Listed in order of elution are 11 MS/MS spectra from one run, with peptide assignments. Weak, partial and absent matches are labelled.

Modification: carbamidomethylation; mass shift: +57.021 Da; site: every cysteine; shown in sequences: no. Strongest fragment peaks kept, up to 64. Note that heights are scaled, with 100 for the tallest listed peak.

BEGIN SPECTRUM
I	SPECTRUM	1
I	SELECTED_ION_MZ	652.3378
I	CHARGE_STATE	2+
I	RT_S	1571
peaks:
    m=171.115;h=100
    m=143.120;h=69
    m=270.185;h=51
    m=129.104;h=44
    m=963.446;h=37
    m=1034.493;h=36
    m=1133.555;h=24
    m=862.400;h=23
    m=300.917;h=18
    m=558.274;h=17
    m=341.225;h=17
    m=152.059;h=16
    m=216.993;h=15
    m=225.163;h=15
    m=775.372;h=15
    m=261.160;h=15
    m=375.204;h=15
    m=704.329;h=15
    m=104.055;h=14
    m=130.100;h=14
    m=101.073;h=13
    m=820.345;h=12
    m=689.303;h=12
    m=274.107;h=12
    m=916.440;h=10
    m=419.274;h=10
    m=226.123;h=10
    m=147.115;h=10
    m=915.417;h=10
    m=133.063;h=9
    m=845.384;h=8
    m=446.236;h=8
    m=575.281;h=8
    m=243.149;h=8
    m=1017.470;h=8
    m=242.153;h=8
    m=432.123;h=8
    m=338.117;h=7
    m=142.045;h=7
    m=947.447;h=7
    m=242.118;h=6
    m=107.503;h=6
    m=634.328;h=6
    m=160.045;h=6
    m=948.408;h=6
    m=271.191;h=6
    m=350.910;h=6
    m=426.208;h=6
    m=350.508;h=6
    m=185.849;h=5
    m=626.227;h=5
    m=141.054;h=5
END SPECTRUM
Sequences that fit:
1) AVVATSAEEANKN (very strong)
Mods: none
Calculated monoisotopic mass: 1302.6416 Da
Observed mass: 1302.661 Da
Termini: one end was not made by the enzyme
Interpreted peaks: 133.063: y1, 261.160: y2, 375.204: y3, 446.236: y4, 575.281: y5, 704.329: y6, 775.372: y7, 862.400: y8, 963.446: y9, 1034.493: y10, 1133.555: y11, 171.115: b2, 270.185: b3, 341.225: b4, 243.149: y2-H2O, 845.384: y8-NH3, 1017.470: y10-NH3, 558.274: y11-H2O++, 143.120: a2

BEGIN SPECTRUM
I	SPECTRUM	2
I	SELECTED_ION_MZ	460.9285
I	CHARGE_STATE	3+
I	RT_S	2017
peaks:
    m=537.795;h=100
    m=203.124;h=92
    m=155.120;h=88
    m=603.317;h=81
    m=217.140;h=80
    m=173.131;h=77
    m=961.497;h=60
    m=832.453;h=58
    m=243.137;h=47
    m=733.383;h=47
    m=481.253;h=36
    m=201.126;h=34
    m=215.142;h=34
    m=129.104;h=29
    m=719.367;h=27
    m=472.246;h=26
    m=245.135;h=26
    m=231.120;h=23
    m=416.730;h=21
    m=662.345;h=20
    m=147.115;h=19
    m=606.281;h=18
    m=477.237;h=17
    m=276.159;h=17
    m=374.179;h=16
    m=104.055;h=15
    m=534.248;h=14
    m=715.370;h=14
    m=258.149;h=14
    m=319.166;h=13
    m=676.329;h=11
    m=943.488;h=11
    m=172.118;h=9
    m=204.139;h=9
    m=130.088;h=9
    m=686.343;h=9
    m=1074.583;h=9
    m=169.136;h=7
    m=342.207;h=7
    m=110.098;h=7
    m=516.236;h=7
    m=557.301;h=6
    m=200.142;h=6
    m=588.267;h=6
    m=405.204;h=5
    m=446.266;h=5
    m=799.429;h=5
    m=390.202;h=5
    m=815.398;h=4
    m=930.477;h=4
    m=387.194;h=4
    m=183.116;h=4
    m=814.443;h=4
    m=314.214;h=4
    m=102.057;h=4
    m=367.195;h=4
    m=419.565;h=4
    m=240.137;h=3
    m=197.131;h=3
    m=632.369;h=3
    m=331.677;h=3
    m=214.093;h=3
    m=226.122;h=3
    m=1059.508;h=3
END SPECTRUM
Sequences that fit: unidentified
Observed mass: 1379.764 Da

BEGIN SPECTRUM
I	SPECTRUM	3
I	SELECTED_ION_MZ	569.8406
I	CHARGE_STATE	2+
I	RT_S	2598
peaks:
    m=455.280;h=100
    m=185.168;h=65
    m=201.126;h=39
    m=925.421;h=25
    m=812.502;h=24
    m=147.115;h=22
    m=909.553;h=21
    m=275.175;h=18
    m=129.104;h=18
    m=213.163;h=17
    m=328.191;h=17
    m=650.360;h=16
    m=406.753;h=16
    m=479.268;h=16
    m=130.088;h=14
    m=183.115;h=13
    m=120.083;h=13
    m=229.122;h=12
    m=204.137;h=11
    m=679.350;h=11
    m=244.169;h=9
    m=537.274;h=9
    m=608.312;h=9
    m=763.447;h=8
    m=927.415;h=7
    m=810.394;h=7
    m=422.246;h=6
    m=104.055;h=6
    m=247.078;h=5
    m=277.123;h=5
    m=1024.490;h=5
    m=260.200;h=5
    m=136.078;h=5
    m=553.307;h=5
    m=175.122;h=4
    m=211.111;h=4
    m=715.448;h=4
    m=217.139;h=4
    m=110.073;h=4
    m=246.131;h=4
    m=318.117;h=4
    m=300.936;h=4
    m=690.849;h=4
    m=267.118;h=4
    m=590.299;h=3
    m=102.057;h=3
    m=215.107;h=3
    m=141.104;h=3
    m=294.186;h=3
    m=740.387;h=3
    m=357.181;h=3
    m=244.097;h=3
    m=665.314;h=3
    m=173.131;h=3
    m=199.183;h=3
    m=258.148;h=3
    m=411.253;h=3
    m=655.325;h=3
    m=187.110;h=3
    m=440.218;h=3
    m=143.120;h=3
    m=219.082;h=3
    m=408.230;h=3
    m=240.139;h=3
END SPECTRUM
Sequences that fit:
1) EVPPNVEIIK selected as M+1 (very strong)
Mods: none
Calculated monoisotopic mass: 1136.6441 Da
Observed mass: 1137.667 Da (M+1 peak)
Interpreted peaks: 147.115: y1, 260.200: y2, 715.448: y6, 812.502: y7, 406.753: y7++, 909.553: y8, 455.280: y8++, 229.122: b2, 537.274: b5, 129.104: y1-H2O, 130.088: y1-NH3, 211.111: b2-H2O, 102.057: a1, 201.126: a2, 294.186: internal-VPP, 408.230: internal-VPPN, 440.218: internal-PNVE, 553.307: internal-PNVEI, 650.360: internal-PPNVEI

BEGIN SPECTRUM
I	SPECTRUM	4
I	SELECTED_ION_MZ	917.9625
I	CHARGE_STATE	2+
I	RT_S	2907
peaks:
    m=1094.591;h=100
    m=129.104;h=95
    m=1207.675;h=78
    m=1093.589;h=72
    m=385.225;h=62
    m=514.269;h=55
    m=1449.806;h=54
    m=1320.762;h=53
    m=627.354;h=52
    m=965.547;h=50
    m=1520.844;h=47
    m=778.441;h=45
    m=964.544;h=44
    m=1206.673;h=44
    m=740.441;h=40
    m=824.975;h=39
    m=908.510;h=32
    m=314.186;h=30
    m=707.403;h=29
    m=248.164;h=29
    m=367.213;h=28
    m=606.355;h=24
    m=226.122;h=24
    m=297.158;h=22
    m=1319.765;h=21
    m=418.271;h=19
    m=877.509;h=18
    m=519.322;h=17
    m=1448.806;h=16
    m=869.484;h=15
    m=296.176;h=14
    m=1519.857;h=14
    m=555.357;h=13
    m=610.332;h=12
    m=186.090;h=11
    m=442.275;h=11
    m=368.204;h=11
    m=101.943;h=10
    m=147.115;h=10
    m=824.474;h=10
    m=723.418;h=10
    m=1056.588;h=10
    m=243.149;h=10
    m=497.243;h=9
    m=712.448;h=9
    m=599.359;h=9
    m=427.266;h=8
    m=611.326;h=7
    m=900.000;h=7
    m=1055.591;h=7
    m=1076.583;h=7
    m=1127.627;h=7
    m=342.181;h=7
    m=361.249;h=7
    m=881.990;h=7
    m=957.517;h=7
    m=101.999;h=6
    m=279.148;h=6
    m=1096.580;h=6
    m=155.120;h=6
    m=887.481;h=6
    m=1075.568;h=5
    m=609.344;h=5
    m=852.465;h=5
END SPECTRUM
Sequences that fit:
1) NNEPIGLLSYSDNQNR selected as M+1 (weak)
2) VIDGINEDINEAEIYK (very weak)
3) N[Deamidated]NEPIGLLSYSDNQNR (very weak)
Observed mass: 1833.910 Da (M+1 peak)
Interpreted peaks under the best match: -

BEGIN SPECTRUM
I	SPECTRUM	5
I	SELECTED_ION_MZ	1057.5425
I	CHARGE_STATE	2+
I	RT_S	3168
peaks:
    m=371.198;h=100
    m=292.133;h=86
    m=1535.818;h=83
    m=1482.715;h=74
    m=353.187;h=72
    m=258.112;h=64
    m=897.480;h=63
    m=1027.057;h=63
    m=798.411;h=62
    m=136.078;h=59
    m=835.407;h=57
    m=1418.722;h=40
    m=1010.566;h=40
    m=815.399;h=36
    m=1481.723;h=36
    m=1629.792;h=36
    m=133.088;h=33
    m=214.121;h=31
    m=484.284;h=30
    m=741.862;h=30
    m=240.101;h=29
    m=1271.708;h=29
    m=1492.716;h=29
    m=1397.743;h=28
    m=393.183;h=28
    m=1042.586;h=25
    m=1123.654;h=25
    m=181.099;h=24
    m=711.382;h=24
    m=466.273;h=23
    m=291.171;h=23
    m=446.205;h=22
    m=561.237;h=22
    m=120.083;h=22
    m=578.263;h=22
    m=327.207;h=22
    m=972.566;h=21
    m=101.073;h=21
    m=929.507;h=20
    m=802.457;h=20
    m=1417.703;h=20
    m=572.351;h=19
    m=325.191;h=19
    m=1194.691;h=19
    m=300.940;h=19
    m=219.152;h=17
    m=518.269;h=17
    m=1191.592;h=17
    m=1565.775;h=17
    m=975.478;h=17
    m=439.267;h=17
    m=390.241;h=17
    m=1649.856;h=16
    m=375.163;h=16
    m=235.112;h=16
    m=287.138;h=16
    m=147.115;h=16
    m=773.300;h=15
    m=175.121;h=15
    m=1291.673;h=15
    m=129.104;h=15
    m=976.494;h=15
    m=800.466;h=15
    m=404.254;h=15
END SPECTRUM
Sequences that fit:
1) YQTANPDEALIVSGSYLGSK selected as M+1 (very strong)
Mods: none
Calculated monoisotopic mass: 2112.0375 Da
Observed mass: 2113.070 Da (M+1 peak)
Interpreted peaks: 147.115: y1, 291.171: y3, 404.254: y4, 711.382: y7, 798.411: y8, 897.480: y9, 1010.566: y10, 1123.654: y11, 1194.691: y12, 1535.818: y15, 1649.856: y16, 292.133: b2, 393.183: b3, 578.263: b5, 129.104: y1-H2O, 446.205: b4-H2O, 561.237: b5-NH3, 287.138: internal-TAN, 101.073: Q immonium, 136.078: Y immonium

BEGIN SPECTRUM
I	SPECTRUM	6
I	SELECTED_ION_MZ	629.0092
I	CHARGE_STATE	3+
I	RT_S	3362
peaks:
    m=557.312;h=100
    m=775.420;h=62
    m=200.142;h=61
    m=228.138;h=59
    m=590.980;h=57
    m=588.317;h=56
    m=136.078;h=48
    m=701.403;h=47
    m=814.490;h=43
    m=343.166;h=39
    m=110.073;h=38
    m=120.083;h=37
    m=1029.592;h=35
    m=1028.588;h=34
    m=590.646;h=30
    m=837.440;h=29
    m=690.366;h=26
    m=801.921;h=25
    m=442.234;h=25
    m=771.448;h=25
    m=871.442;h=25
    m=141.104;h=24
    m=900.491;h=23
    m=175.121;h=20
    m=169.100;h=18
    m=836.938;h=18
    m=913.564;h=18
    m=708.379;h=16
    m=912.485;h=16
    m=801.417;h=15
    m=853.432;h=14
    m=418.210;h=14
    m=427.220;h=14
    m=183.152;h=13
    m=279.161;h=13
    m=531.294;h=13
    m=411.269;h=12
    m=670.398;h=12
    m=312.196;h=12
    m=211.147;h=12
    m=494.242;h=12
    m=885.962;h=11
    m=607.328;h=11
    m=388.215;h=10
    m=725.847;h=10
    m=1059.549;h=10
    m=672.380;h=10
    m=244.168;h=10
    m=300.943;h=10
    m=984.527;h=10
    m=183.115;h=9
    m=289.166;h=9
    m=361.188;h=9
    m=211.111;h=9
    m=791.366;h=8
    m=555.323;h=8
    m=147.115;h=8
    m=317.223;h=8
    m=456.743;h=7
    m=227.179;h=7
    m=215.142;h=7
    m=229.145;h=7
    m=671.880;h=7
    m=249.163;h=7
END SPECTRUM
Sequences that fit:
1) IPAGSDGLLFHPFLGGER selected as M+2 (very strong)
Mods: none
Calculated monoisotopic mass: 1881.9737 Da
Observed mass: 1884.006 Da (M+2 peak)
Interpreted peaks: 175.121: y1, 361.188: y3, 418.210: y4, 531.294: y5, 775.420: y7, 388.215: y7++, 912.485: y8, 456.743: y8++, 1059.549: y9, 671.880: y12++, 801.417: y15++, 836.938: y16++, 590.646: y17+++, 211.147: b2, 183.152: a2, 228.138: internal-LGG, 110.073: H immonium, 120.083: F immonium, 590.980: y17+++ isotope, 672.380: y12++ isotope, 801.921: y15++ isotope, 837.440: y16++ isotope
Probable co-eluting peptide: HDQILTYIETLPVGER, 3+, precursor 628.67. Ions: 494.242: b4, 557.312: y5, 607.328: b5, 670.398: y6, 708.379: b6, 771.448: y7, 871.442: b7, 900.491: y8, 984.527: b8

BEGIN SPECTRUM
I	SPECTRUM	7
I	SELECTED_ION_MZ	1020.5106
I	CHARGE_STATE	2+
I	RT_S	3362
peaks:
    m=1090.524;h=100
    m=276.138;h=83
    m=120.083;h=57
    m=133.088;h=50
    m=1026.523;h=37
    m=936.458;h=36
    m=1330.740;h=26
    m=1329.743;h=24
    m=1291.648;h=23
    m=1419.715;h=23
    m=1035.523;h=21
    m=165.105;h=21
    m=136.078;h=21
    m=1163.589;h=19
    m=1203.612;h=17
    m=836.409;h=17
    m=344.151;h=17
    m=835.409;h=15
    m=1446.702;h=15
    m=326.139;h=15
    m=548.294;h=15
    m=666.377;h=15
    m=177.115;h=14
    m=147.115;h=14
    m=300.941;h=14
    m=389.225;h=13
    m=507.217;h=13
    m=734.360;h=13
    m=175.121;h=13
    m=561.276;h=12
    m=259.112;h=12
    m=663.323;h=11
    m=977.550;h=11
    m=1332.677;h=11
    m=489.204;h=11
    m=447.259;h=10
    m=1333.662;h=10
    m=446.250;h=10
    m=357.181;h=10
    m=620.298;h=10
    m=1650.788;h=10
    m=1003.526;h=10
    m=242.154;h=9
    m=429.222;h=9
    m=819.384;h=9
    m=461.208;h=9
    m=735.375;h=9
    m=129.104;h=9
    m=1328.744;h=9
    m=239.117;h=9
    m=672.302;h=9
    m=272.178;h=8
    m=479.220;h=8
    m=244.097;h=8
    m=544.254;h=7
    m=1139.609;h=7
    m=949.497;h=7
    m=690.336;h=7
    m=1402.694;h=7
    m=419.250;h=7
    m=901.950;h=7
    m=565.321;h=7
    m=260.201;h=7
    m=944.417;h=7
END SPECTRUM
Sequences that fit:
1) FQLGFNELPEEEQM[Oxidation]ALK selected as M+1 (very strong)
Mods: oxidation on M14
Calculated monoisotopic mass: 2037.9717 Da
Observed mass: 2039.007 Da (M+1 peak)
Interpreted peaks: 147.115: y1, 260.201: y2, 735.375: y6, 1090.524: y9, 1203.612: y10, 1446.702: y12, 1650.788: y14, 276.138: b2, 389.225: b3, 446.250: b4, 836.409: b7, 949.497: b8, 129.104: y1-H2O, 1026.523: y9-CH4SO, 1139.609: y10-CH4SO, 259.112: b2-NH3, 429.222: b4-NH3, 690.336: b6-NH3, 819.384: b7-NH3, 357.181: internal-NEL, 120.083: F immonium

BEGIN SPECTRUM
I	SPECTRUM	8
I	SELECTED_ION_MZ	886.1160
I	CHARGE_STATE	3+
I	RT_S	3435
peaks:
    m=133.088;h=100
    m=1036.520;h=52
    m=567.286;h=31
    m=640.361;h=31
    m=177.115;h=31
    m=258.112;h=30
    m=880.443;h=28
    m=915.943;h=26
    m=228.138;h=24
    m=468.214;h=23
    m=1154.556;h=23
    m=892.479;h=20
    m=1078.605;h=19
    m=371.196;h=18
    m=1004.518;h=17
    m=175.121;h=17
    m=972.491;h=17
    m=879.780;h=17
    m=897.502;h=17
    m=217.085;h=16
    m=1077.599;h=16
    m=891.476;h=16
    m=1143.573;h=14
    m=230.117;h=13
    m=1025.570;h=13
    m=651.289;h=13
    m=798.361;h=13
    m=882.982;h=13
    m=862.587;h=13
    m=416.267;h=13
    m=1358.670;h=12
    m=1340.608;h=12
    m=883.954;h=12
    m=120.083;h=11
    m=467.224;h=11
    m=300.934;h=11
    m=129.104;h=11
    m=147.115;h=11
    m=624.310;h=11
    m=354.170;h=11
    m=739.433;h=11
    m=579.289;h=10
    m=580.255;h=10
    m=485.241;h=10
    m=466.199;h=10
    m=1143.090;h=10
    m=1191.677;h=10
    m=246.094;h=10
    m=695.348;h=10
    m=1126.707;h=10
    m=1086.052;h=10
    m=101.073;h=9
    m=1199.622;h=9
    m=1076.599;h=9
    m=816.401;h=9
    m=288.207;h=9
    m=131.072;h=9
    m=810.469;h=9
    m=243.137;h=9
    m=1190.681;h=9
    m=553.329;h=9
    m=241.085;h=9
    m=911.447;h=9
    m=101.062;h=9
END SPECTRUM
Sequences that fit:
1) QELNVGAIAQCLGM[Oxidation]EQSAVSHQLR selected as M+1 (very strong)
Mods: oxidation on M14
Calculated monoisotopic mass: 2654.2905 Da
Observed mass: 2655.326 Da (M+1 peak)
Interpreted peaks: 175.121: y1, 288.207: y2, 416.267: y3, 553.329: y4, 640.361: y5, 739.433: y6, 810.469: y7, 897.502: y8, 1025.570: y9, 1358.670: y12, 816.401: y14++, 915.943: y16++, 972.491: y17++, 1036.520: y19++, 1086.052: y20++, 1199.622: y22++, 258.112: b2, 371.196: b3, 485.241: b4, 1004.518: y19-CH4SO++, 241.085: b2-NH3, 354.170: b3-NH3, 468.214: b4-NH3, 567.286: b5-NH3, 624.310: b6-NH3, 695.348: b7-NH3, 101.073: a1, 230.117: a2, 879.780: p-H2O+++, 228.138: internal-LN, 243.137: internal-EL

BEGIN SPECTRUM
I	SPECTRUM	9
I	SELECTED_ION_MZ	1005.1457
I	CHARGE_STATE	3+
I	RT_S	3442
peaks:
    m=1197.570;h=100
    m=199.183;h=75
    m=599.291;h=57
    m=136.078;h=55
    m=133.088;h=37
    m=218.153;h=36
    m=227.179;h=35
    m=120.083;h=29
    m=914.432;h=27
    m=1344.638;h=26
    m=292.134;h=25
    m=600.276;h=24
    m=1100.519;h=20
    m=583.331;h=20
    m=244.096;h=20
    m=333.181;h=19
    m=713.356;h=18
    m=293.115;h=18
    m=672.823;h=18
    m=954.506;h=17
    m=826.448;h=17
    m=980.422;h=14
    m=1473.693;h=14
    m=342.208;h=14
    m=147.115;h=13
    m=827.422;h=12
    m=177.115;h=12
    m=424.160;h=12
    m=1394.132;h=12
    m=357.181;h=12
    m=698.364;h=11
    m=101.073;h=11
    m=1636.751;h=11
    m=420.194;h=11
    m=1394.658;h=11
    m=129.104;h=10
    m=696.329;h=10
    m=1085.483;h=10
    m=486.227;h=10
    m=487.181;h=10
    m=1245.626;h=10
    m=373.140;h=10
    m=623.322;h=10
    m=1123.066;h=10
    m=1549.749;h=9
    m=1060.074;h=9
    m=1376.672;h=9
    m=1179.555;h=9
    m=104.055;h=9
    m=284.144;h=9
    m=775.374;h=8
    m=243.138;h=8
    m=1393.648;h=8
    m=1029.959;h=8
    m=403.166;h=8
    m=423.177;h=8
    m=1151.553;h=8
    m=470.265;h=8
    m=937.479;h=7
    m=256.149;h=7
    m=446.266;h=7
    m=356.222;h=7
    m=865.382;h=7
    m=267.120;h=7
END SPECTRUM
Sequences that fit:
1) ILDQENIQYQMYEFPWSEDHIDAK selected as M+1 (very strong)
Mods: none
Calculated monoisotopic mass: 3011.3647 Da
Observed mass: 3012.415 Da (M+1 peak)
Interpreted peaks: 147.115: y1, 218.153: y2, 333.181: y3, 446.266: y4, 583.331: y5, 698.364: y6, 914.432: y8, 1100.519: y9, 1197.570: y10, 599.291: y10++, 1344.638: y11, 672.823: y11++, 1473.693: y12, 1636.751: y13, 1029.959: y16++, 227.179: b2, 342.208: b3, 470.265: b4, 713.356: b6, 826.448: b7, 954.506: b8, 1245.626: b10, 1376.672: b11, 129.104: y1-H2O, 1179.555: y10-H2O, 1085.483: y17-NH3++, 696.329: b6-NH3, 937.479: b8-NH3, 199.183: a2, 244.096: internal-DQ, 256.149: internal-PW-CO, 284.144: internal-PW, 292.134: internal-QY, 293.115: internal-YE, 357.181: internal-LDQ, 373.140: internal-DQE, 403.166: internal-WSE, 420.194: internal-QYQ, 423.177: internal-YQM, 424.160: internal-MYE, 486.227: internal-LDQE, 101.073: Q immonium, 104.055: M immonium, 120.083: F immonium, 136.078: Y immonium

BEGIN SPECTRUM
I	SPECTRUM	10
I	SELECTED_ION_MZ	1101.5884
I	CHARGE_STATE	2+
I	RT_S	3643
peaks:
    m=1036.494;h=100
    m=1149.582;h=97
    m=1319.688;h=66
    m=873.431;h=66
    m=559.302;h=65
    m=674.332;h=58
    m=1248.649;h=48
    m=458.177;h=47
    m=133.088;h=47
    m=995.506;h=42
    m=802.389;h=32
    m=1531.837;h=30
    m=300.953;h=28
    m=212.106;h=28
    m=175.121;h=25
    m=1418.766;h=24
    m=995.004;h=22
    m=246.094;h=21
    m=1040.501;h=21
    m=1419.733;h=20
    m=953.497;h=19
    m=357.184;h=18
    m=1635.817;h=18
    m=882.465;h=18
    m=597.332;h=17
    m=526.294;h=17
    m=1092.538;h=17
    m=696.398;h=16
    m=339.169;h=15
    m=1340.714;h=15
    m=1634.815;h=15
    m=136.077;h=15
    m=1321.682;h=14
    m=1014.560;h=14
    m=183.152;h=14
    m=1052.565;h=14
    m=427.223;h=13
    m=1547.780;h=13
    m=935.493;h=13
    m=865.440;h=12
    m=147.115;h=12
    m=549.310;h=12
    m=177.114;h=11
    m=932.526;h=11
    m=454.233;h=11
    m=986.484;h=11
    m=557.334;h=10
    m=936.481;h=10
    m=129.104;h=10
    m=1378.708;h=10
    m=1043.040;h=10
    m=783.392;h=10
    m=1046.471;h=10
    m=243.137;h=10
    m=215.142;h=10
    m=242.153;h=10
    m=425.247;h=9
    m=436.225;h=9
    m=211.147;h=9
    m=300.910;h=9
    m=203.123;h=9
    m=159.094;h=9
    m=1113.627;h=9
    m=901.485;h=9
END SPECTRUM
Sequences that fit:
1) ELNPLSEVAVLYAQN[Deamidated]GNNVR selected as M+1 (strong)
Mods: deamidation on N15
Calculated monoisotopic mass: 2200.1124 Da
Observed mass: 2201.162 Da (M+1 peak)
Interpreted peaks: 175.121: y1, 559.302: y5, 674.332: y6, 802.389: y7, 873.431: y8, 1036.494: y9, 1149.582: y10, 1248.649: y11, 1319.688: y12, 1418.766: y13, 1547.780: y14, 1634.815: y15, 243.137: b2, 357.184: b3, 454.233: b4, 783.392: b7, 882.465: b8, 953.497: b9, 1052.565: b10, 339.169: b3-H2O, 436.225: b4-H2O, 549.310: b5-H2O, 865.440: b8-NH3, 935.493: b9-H2O, 936.481: b9-NH3, 215.142: a2, 183.152: internal-PL-CO, 211.147: internal-PL, 212.106: internal-NP, 427.223: internal-PLSE, 526.294: internal-PLSEV, 597.332: internal-PLSEVA, 136.077: Y immonium, 1635.817: y15 isotope

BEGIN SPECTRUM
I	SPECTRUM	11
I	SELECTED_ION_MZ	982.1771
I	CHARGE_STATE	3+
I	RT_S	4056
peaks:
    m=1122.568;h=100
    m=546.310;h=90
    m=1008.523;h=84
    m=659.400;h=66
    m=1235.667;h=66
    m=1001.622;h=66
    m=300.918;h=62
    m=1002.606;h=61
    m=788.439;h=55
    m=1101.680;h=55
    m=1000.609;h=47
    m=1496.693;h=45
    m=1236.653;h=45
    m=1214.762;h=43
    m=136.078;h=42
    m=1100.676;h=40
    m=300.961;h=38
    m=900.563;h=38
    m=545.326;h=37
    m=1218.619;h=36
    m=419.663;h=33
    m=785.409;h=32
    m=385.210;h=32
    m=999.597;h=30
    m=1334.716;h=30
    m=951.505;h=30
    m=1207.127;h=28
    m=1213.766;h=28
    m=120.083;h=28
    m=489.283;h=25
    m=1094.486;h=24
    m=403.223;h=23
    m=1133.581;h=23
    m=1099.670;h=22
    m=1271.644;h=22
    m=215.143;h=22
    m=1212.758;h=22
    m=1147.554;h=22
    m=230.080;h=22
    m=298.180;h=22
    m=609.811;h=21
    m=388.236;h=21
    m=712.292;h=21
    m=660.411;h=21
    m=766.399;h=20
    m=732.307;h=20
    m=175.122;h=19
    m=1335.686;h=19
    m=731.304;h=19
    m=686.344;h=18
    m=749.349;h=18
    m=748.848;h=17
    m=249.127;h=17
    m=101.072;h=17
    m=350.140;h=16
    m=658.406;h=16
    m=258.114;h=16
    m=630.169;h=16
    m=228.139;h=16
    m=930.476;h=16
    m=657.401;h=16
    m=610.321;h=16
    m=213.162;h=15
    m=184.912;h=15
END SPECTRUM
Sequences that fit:
1) LTTSPGEVYAQAYDIVLNGYELGGGSLR selected as M+1 (very strong)
Mods: none
Calculated monoisotopic mass: 2942.4662 Da
Observed mass: 2943.509 Da (M+1 peak)
Interpreted peaks: 175.122: y1, 489.283: y5, 546.310: y6, 659.400: y7, 788.439: y8, 951.505: y9, 1008.523: y10, 1122.568: y11, 1235.667: y12, 1334.716: y13, 215.143: b2, 403.223: b4, 686.344: b7, 785.409: b8, 1147.554: b11, 1218.619: b12, 1496.693: b14, 609.811: y12-NH3++, 298.180: b3-H2O, 385.210: b4-H2O, 930.476: b9-H2O, 228.139: internal-LGG, 350.140: internal-AYD, 101.072: Q immonium, 136.078: Y immonium

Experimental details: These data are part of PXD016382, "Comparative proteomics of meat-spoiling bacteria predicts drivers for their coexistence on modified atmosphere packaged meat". Experimental condition: material: bacterial cells; medium: meat simulation medium; time: exponential growth phase. enzyme=trypsin. Instrument: Q Exactive HF-X; fragmentation: HCD.